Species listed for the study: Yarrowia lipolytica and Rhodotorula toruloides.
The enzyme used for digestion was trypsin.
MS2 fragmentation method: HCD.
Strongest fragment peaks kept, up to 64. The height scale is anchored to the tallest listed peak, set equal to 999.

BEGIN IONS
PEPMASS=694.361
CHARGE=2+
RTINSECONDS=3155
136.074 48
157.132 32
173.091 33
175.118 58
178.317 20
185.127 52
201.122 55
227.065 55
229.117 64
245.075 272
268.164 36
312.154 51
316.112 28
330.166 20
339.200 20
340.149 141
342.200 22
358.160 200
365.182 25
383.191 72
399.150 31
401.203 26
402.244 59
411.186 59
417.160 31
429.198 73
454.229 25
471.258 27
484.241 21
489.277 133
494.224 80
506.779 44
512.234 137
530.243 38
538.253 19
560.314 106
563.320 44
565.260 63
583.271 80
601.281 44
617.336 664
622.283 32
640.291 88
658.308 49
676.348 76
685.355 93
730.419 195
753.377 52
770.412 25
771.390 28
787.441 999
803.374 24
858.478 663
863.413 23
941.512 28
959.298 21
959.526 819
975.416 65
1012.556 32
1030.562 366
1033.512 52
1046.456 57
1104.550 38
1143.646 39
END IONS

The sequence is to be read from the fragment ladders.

With a charge of 2+, the precursor at m/z 694.361 amounts to 1386.707 Da as a neutral molecule.

In the y series, reading runs from the C-terminus and begins at water plus a proton (19.018):
y1 175.118: +156.100 = R
y(n) 402.244: +227.126 = a mass that would fit A + R, or L/I + N, or Q + V
y(n) 489.277: +87.033 = S
y(n) 560.314: +71.037 = A
y(n) 617.336: +57.022 = G
y(n) 730.419: +113.083 = L/I
y(n) 787.441: +57.022 = G
y(n) 858.478: +71.037 = A
y(n) 959.526: +101.048 = T
y(n) 1030.562: +71.036 = A
y(n) 1143.646: +113.084 = L/I
Step from the final y ion to the whole peptide (MH+): 244.07 = a mass that would fit D + E, or M(+15.99) + P

We read the b series from the N-terminus, starting from a proton (1.007):
b2 245.075: +244.068 = a mass that would fit D + E
b3 358.160: +113.085 = L/I
b4 429.198: +71.038 = A
b5 530.243: +101.045 = T
b6 601.281: +71.038 = A
b7 658.308: +57.027 = G
b8 771.390: +113.082 = L/I

Result: [gap 244.068]LATAGLGAS[gap 227.126]R, incomplete where a mass is shown. Any L could be I.

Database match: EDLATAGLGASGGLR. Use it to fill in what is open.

244.068: ED, 244.070 by calculation
227.126: GGL, 227.127 by calculation
Its calculated mass is 1386.710 Da, and the precursor gives 1386.707.

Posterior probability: 0.99
Matched peaks:
787.441: y9
959.526: y11
617.336: y7
858.478: y10
1030.562: y12
245.075: b2
358.160: b3
730.419: y8
340.149: b3-H2O
512.234: b5-H2O
489.277: y5
560.314: y6
685.355: precursor-H2O++
640.291: b7-H2O
583.271: b6-H2O
429.198: b4
229.117: int(DL)
411.186: b4-H2O
402.244: y4
175.118: y1
201.122: int(DL-CO)
227.065: b2-H2O
185.127: int(LA)
753.377: b8-H2O
658.308: b7
506.779: y12-H2O++
563.320: y13-H2O++
601.281: b6
1143.646: y13
530.243: b5
173.091: int(AT)
157.132: int(LA-CO)
1012.556: y12-H2O
771.390: b8
941.512: y11-H2O
471.258: y11-H2O++
401.203: a4
770.412: y9-NH3
330.166: a3